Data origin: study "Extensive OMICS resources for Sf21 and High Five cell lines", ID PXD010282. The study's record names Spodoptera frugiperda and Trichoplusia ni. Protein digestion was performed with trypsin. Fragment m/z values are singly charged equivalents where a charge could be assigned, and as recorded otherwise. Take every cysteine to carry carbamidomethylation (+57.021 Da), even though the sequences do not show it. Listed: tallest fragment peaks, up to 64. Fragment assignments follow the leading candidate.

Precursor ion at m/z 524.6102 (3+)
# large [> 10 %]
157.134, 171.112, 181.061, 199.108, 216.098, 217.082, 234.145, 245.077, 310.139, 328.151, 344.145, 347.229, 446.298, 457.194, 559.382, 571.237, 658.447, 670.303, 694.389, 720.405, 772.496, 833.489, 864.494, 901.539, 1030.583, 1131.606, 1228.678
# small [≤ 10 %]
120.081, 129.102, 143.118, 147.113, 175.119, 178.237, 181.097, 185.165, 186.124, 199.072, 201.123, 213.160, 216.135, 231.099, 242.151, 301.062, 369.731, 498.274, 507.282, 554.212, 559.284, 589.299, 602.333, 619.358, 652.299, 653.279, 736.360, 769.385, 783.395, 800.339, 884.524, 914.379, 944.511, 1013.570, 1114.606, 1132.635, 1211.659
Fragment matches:
147.113,y1
234.145,y2
347.229,y3
446.298,y4
559.382,y5
658.447,y6
772.496,y7
901.539,y8
1030.583,y9
1228.678,y11
245.077,b2
344.145,b3
800.339,b7
914.379,b8
129.102,y1-H2O
216.135,y2-H2O
507.282,y9-NH3^2
1114.606,y10-NH3
1211.659,y11-NH3
653.279,b6-H2O
217.082,a2
171.112,internal-PT-CO
181.097,internal-PT-H2O
185.165,internal-VL-CO
199.108,internal-PT
201.123,internal-LS
213.160,internal-VL
231.099,internal-TE
310.139,internal-PTE-H2O
328.151,internal-PTE
457.194,internal-PTEE
571.237,internal-PTEEN
670.303,internal-PTEENV
First choice: DEVPTEENVLVLSK, probability 99%
Mods: none
Elemental formula: C68H114N16O26
Calculated monoisotopic mass: 1570.8090 Da
Mass error: -0.2 ppm
Share of listed intensity explained: 66%
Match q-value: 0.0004
Species: Trichoplusia ni
Measured neutral mass: 1570.809 Da